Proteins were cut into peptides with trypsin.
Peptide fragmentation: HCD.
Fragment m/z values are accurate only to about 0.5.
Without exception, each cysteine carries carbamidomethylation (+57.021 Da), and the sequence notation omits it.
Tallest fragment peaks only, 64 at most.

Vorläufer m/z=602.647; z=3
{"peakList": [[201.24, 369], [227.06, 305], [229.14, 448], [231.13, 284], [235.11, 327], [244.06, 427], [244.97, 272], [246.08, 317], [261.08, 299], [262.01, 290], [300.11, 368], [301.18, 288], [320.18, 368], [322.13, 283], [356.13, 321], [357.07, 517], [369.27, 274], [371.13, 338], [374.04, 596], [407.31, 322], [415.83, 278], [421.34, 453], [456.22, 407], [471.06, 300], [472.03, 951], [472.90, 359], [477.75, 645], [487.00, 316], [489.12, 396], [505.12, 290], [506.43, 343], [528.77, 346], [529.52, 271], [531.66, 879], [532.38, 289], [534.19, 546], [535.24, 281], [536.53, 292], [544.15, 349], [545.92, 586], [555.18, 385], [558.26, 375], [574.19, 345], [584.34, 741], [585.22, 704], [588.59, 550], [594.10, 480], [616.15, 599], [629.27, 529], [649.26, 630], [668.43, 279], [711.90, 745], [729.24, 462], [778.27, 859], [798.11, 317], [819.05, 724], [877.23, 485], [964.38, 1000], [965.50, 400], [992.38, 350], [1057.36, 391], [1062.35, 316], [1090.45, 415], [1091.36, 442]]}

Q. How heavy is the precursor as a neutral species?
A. Subtract 1.00728 from the m/z and multiply the result by 3: 1804.919 Da.

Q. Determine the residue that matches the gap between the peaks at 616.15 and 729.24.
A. The residue matching the gap of 113.09 is leucine or isoleucine (L/I), residue mass 113.08.

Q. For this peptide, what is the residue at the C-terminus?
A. R, that is, arginine.

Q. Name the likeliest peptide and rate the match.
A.
  MNQNQLISVEDIVFR: 99%

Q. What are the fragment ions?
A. b2 = 246.08, y2 = 322.13, b3 = 374.04, y4 = 534.19, b5 = 616.15, y5 = 649.26, b6 = 729.24, y6 = 778.27, y8 = 964.38, y8 M+1 = 965.50